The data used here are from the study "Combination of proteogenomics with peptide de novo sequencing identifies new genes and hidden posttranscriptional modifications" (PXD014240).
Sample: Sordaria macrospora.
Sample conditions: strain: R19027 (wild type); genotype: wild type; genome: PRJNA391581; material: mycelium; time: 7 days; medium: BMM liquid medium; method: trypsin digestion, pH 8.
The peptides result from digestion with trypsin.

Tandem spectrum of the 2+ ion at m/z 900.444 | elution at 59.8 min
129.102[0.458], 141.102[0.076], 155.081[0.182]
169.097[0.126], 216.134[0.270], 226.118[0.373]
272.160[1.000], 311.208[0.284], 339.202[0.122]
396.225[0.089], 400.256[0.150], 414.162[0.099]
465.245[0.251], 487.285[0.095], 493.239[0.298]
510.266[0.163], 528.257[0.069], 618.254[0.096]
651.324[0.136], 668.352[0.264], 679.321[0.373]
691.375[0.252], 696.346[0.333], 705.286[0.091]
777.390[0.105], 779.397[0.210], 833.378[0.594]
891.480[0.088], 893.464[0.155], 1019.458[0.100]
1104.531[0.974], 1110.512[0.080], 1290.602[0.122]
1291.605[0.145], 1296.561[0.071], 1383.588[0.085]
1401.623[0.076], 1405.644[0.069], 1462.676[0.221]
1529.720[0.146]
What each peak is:
272.160: y3
400.256: y4
487.285: y5
691.375: y7
1104.531: y11
1290.602: y12
169.097: b2
226.118: b3
339.202: b4
396.225: b5
510.266: b6
696.346: b7
493.239: b6-NH3
679.321: b7-NH3
1296.561: b13-NH3
1383.588: b14-NH3
833.378: b17-NH3++
141.102: a2
311.208: a4
668.352: a7
155.081: int PG
216.134: int SK
414.162: int PNSD
618.254: int PNSDGF
1291.605: y12 M+1
Rank 1: PAGLGNWPNSDGFSKPGV (90%)
Mods: none; Elemental formula: C81H118N22O25; Share of listed intensity explained: 75%; Bond coverage: 10 of 17; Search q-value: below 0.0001; From protein: WSC domain-containing protein (SMACR_04850, A0A8S8ZXU5); Protein positions: 878-895; Observed mass: 1798.873 Da; Cleavage: one end was not made by the enzyme; Residues whose order the peaks leave open: P1-A2, P8-D11, G12-F13, P16-V18